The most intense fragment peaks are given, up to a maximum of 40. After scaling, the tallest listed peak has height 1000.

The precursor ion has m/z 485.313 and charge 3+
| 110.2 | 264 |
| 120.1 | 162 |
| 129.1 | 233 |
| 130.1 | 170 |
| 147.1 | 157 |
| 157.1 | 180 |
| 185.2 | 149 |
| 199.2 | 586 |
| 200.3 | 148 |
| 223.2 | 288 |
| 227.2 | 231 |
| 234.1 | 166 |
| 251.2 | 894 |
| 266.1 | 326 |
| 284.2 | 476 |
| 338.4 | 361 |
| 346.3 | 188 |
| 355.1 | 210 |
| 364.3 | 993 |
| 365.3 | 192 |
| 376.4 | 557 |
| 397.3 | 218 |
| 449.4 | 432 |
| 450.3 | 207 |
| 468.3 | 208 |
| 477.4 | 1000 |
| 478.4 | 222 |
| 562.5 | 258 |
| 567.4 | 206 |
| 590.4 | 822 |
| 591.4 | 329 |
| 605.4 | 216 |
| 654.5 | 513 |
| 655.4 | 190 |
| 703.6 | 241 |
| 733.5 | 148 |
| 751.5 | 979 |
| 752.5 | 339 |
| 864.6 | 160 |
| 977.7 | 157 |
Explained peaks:
* 147.1 = y1 +K
* 284.2 = y2 +H
* 397.3 = y3 +L
* 567.4 = y5 +GL
* 751.5 = y7 +PS
* 376.4 = y7^2
* 251.2 = y7^3
* 864.6 = y8 +I
* 977.7 = y9 +L
* 227.2 = b2 +II
* 477.4 = b4 +LH
* 590.4 = b5 +L
* 703.6 = b6 +I
* 129.1 = y1-H2O
* 266.1 = y2-H2O
* 605.4 = y11-H2O^2
* 199.2 = a2
* 449.4 = a4
* 562.5 = a5
* 654.5 = b12^2 or y6
* 110.2 = Imm-H
* 478.4 = b4 13C
* 591.4 = b5 13C
* 752.5 = y7 13C
Putative peptide: IILHLIPSGLLHK, 0.98
Mods: none
Molecular formula: C70H120N18O15
Explained intensity: 71%
Bonds covered: 8 of 12
Observed mass: 1452.917 Da

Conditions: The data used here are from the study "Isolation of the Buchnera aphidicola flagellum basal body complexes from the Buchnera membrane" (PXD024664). The sample was sourced from Buchnera aphidicola str. APS (Acyrthosiphon pisum). The protease used was trypsin. These spectra were measured on Orbitrap Fusion. Fragment masses are of low resolution, good to about 0.5 m/z.